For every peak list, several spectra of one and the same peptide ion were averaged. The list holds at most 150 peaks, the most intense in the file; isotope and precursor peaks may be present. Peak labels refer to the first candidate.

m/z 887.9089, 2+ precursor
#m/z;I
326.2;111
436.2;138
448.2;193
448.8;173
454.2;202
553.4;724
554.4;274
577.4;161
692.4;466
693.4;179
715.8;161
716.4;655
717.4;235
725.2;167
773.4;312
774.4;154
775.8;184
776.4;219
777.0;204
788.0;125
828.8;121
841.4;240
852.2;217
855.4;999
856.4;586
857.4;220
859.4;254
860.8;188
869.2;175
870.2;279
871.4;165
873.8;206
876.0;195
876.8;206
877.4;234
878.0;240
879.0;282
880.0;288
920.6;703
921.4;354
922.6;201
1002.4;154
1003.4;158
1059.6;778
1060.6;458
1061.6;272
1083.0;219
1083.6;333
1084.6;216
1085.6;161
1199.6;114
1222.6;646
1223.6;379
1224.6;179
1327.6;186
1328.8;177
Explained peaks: y3 +C(cam)LR 448.2, y4 +E 577.4, y5 +D 692.4, y6 +Y 855.4, y7 +F 1002.4, y8 +G 1059.6, y9 +Y 1222.6, b3 +Q(pyro)IT 326.2, b4 +Q 454.2, b5 +V 553.4, b6 +Y 716.4, b7 +G 773.4, b8 +F 920.6, b9 +Y 1083.6, b11 +DE 1327.6, b4-H2O 436.2, p-H2O^2 879.0, b5 isotope 554.4, y5 isotope 693.4, b6 isotope 717.4, b7 isotope 774.4, y6 isotope 856.4, b8 isotope 921.4, y8 isotope 1060.6, b9 isotope 1084.6, y9 isotope 1223.6
Candidates:
* Q(pyro)ITQVYGFYDEC(cam)LR (confidence 99%)
Calculated monoisotopic mass: 1773.8032 Da
Intensity explained: 62%
Cleavages seen: 9 of 13
From protein: Serine/threonine-protein phosphatase 4 catalytic subunit B (ppp4cb, A9JRC7)
Location: 119-132

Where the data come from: Species of origin: Danio rerio. Method used for fragmentation: CID. Fragment m/z values are accurate only to about 0.5.